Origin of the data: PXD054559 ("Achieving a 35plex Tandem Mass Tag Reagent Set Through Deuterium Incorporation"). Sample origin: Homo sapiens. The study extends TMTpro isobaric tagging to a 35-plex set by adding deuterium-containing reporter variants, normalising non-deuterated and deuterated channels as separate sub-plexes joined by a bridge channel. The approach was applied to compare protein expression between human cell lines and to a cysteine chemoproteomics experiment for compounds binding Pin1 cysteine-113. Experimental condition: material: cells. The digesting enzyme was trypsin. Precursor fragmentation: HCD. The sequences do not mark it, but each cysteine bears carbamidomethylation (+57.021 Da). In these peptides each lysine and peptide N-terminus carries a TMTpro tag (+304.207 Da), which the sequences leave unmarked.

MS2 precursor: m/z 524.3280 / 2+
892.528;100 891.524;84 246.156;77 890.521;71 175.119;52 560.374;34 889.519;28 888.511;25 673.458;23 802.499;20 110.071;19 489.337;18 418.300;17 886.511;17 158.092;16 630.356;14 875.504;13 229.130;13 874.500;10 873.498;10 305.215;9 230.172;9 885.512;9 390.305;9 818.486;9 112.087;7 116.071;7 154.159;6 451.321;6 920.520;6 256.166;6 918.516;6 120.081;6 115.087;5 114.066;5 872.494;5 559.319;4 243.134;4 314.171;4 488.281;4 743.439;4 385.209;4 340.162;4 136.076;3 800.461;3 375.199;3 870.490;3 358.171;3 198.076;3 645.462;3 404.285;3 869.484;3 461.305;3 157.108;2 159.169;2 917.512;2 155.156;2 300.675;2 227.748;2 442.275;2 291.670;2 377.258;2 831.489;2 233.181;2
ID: IAALEAR
Confidence: 60%
Close rivals: LAALEAR, probability 40%
The sequence fits with Ile and with Leu.
Labelled peaks (top candidate): 112.087: immonium R-NH3, 157.108: y1-H2O, 158.092: y1-NH3, 175.119: y1, 229.130: y2-NH3, 246.156: y2, 256.166: internal-AAL, 305.215: tag ion, 314.171: internal-ALE, 358.171: y3-NH3, 375.199: y3, 385.209: internal-AALE, 390.305: a1, 418.300: b1, 488.281: y4, 489.337: b2, 559.319: y5, 560.374: b3, 630.356: y6, 645.462: a4, 673.458: b4, 802.499: b5